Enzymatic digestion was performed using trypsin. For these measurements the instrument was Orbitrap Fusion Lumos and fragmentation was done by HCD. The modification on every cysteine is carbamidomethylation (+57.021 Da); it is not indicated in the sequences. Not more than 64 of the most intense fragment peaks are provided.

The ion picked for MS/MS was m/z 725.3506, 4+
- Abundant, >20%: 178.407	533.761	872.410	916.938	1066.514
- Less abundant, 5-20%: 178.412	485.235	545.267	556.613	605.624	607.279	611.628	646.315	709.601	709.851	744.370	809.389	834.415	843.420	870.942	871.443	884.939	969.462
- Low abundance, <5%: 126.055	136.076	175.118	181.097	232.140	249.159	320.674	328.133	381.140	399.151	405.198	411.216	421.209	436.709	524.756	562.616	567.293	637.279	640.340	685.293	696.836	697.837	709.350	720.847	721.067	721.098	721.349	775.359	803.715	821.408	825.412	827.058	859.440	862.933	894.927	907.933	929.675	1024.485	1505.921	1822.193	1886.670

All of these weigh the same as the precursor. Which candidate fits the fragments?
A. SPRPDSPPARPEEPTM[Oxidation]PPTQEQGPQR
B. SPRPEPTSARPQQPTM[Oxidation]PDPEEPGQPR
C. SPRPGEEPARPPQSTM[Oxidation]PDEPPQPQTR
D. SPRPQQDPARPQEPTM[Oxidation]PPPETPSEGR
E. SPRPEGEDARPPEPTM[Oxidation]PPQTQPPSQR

Best fit: D
Matched fragment ions of the b and y series: 3 for A, 4 for B, 1 for C, 21 for D and 3 for E.

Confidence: 99%
Peak labels: 175.118 y1, 181.097 y3(2+), 232.140 y2, 405.198 b7(2+), 421.209 internal PPPE, 436.709 y8(2+), 485.235 y9(2+), 524.756 y10-H2O(2+), 533.761 y10(2+), 545.267 y5, 562.616 b15(3+), 567.293 b10(2+), 607.279 y11(2+), 611.628 b16(3+), 646.315 y6, 709.350 prec-CH4SO(4+), 709.601 prec-CH4SO(4+) M+1, 709.851 prec-CH4SO(4+) M+2, 720.847 prec-H2O(4+), 721.098 prec-NH3(4+), 721.349 prec-NH3(4+) M+1, 744.370 b13(2+), 775.359 y7, 809.389 b7, 834.415 b15-H2O(2+), 843.420 b15(2+), 872.410 y8, 907.933 b16-H2O(2+), 916.938 b16(2+), 969.462 y9, 1066.514 y10